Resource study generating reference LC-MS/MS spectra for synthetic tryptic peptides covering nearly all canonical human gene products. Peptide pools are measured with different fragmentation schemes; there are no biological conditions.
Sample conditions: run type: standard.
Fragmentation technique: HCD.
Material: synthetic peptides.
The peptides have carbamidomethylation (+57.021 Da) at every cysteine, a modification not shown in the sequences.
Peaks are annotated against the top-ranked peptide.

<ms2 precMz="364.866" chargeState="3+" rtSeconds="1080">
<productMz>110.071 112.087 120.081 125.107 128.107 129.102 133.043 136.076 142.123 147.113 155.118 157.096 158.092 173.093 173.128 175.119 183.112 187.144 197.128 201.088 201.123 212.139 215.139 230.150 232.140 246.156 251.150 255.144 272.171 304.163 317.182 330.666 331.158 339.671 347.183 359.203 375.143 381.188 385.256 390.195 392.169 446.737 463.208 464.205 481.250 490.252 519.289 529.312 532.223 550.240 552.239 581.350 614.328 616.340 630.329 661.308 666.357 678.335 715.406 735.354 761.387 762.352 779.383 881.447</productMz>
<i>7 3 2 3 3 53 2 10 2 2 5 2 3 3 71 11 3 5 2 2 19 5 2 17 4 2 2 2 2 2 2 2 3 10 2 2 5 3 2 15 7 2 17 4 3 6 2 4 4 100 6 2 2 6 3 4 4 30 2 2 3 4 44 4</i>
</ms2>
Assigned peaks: {"y1": 175.119, "y2": 232.140, "y3": 392.169, "y4": 463.208, "y5": 550.240, "y6": 678.335, "y6^2+": 339.671, "y7": 779.383, "y7^2+": 390.195, "y8^2+": 446.737, "y9^2+": 490.252, "b2": 201.123, "y1-17": 158.092, "y3-17": 375.143, "y6-17": 661.308, "y6-18^2+": 330.666, "y6-17^2+": 331.158, "y7-17": 762.352, "y7-18^2+": 381.188, "y9-18^2+": 481.250, "b2-18": 183.112, "a2": 173.128, "int IT-28": 187.144, "int IT-18": 197.128, "int TK-18": 212.139, "int IT": 215.139, "int TK": 230.150, "int TKS": 317.182, "imm R-17": 112.087, "imm C(cam)": 133.043}
Hits: {"LSITKSACGR": "secure, 99%"}
Bond coverage: 9 of 9